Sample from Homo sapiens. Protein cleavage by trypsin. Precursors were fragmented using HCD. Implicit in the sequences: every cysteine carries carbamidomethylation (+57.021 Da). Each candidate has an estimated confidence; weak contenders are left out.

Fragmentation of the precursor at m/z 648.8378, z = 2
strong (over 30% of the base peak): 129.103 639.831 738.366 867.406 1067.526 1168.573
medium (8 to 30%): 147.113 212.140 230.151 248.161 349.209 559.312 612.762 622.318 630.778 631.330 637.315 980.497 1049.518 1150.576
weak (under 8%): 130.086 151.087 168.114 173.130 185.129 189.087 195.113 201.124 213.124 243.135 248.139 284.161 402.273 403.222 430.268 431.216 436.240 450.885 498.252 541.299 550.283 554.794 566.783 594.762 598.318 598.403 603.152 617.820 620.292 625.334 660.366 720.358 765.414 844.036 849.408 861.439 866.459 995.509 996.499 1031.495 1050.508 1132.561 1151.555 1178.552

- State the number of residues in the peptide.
  Its length is 12 residues.

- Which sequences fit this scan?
  #1 KTSLETSNSTTK	99%

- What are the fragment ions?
  y1-H2O at 129.103; y1-NH3 at 130.086; y1 at 147.113; internal SL-CO at 173.130; internal TS at 189.087; internal SL at 201.124; b2-H2O at 212.140; b2-NH3 at 213.124; b2 at 230.151; internal LE at 243.135; y2 at 248.161; y3 at 349.209; a4 at 402.273; b4 at 430.268; b8++ at 431.216; y4 at 436.240; b5-H2O at 541.299; y5 at 550.283; b5 at 559.312; b11-H2O++ at 566.783; y6-NH3 at 620.292; y6 at 637.315; precursor-H2O++ at 639.831; b6 at 660.366; y7-H2O at 720.358; y7 at 738.366; y8-H2O at 849.408; b8 at 861.439; y8 at 867.406; y9 at 980.497; b10-H2O at 1031.495; b10 at 1049.518; y10-NH3 at 1050.508; y10 at 1067.526; b11-H2O at 1132.561; b11 at 1150.576; y11-NH3 at 1151.555; y11 at 1168.573

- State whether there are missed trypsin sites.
  1, on the C-terminal side of K1.

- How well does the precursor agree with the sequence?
  m/z calculated: 648.8357. Resulting error: +3.2 ppm.